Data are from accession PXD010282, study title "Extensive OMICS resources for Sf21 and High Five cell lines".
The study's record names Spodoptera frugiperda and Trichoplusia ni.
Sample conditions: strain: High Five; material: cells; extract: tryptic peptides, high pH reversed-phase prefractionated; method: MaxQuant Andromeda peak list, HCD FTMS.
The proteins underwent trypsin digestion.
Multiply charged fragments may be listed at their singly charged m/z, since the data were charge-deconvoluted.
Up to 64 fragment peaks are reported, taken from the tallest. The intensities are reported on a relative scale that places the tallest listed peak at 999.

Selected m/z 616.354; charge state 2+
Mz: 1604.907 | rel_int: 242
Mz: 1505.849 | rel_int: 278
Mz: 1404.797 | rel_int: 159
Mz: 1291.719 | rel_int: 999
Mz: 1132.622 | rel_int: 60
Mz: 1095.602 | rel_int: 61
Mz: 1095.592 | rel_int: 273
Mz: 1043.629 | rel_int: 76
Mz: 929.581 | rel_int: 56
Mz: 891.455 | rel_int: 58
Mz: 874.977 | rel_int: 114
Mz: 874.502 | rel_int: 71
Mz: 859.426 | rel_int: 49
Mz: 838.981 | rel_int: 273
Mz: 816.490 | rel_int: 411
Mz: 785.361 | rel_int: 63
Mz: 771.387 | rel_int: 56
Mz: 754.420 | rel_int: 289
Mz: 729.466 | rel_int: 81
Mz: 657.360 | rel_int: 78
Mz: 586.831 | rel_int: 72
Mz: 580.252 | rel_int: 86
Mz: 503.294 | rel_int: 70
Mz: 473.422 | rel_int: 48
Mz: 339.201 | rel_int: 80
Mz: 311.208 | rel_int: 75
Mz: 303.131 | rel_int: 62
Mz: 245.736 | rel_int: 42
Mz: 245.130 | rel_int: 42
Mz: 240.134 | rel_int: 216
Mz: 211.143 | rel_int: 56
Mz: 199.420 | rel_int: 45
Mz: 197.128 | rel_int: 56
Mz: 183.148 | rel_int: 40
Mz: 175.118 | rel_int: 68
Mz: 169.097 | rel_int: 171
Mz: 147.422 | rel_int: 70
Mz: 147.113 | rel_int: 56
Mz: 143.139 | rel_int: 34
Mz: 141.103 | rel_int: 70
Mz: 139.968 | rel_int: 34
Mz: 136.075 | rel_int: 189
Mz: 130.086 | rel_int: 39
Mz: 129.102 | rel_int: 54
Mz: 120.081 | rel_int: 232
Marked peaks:
y1 175.12
y5 503.29
y7 729.47
y8 816.49
y9 929.58
y10 1043.63
b3 303.13
Rank 1: TSNLSILGSAIR (probable, 90%)
PTMs: none | Molecular formula: C52H94N16O18 | Theoretical neutral mass: 1230.6932 Da | Neutral mass: 1230.693 Da | Residues whose order the peaks leave open: T1-S2, G8-I11